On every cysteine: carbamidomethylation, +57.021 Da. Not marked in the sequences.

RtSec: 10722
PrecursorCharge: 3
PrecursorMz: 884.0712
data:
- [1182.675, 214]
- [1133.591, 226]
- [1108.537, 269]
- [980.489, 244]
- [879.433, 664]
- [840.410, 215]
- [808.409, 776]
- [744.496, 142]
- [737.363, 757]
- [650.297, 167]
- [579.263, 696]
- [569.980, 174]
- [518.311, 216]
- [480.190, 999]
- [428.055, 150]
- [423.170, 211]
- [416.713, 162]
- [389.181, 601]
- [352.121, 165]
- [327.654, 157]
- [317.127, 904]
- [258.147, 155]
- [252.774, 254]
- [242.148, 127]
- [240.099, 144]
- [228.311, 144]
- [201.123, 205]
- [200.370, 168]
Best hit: [Carbamyl]-LCYVALDFEQEMQTAASSSSIEK
Reliability: very low, 20%
Not ruled out: [Carbamyl]-LCYVALDFEQEMQTAASSSSLEK (very low, 20%)
Observed mass: 2649.192 Da
Fragment assignments under the best match: 480.190 is b3, 317.127 is b2, 808.409 is y8, 737.363 is y7, 579.263 is b4, 879.433 is y9, 1108.537 is y11, 980.489 is y10, 423.170 is internal-CYV, 201.123 is internal-SI, 650.297 is b5, 258.147 is y2-18

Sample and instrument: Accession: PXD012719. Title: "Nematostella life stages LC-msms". The sample was prepared from Nematostella vectensis. The protease here was trypsin. Tandem mass spectra were obtained on Q Exactive by means of HCD fragmentation.